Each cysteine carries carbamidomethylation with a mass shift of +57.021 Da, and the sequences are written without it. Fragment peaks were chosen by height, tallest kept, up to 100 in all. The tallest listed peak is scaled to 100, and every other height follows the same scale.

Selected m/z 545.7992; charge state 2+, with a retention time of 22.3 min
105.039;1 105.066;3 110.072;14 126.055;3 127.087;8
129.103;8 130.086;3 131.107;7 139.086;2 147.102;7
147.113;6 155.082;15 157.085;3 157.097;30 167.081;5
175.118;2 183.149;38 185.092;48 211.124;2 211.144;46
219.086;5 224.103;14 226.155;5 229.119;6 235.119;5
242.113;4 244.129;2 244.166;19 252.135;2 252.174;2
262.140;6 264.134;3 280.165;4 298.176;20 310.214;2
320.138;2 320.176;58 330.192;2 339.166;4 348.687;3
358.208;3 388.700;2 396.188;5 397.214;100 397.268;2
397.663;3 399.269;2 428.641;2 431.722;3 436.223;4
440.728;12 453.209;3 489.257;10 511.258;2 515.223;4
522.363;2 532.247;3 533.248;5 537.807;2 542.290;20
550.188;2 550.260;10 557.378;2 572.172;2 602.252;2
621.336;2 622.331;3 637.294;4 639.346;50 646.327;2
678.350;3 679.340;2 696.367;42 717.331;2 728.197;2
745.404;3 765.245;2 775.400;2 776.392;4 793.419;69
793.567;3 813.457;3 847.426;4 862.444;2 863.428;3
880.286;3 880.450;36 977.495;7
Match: LPSPGPPSNPK
Chance of being right: 99%
Alternatives: none in contention
Formula: C49H79N13O15 | Monoisotopic mass: 1089.5819 Da | Precursor error: +1.8 ppm | Matched intensity: 83% | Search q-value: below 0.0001 | Protein match: Uncharacterized protein (CHLRE_09g393954v5, A8J098) | Position in protein: 70-80 | Observed mass: 1089.584 Da | Stretches of unproven order: P7-S8
Labelled peaks:
y1: 147.113
y2: 244.166
y3: 358.208
y5: 542.290
y6: 639.346
y6^2: 320.176
y7: 696.367
y7^2: 348.687
y8: 793.419
y8^2: 397.214
y9: 880.450
y9^2: 440.728
y10: 977.495
y10^2: 489.257
b2: 211.144
b3: 298.176
b9: 847.426
y1-18: 129.103
y1-17: 130.086
y2-18: 226.155
y6-18: 621.336
y7-18: 678.350
y7-17: 679.340
y8-18: 775.400
y8-17: 776.392
y8-17^2: 388.700
y9-18: 862.444
y9-17: 863.428
y9-18^2: 431.722
b3-18: 280.165
a2: 183.149
int(PG-28): 127.087
int(PG): 155.082
int(PS-28): 157.097
int(PS-18): 167.081
int(PS): 185.092
int(SPG-18): 224.103
int(SPG): 242.113
int(PGP): 252.135
int(PSPG): 339.166
int(PPSN): 396.188
int(PGPPSN): 550.260

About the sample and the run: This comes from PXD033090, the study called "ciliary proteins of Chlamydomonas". Sample species: Chlamydomonas reinhardtii. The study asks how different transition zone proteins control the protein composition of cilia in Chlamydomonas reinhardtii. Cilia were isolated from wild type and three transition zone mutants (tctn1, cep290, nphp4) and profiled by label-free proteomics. Proteolysis: trypsin. Fragment spectra were generated by HCD and measured on Q Exactive HF.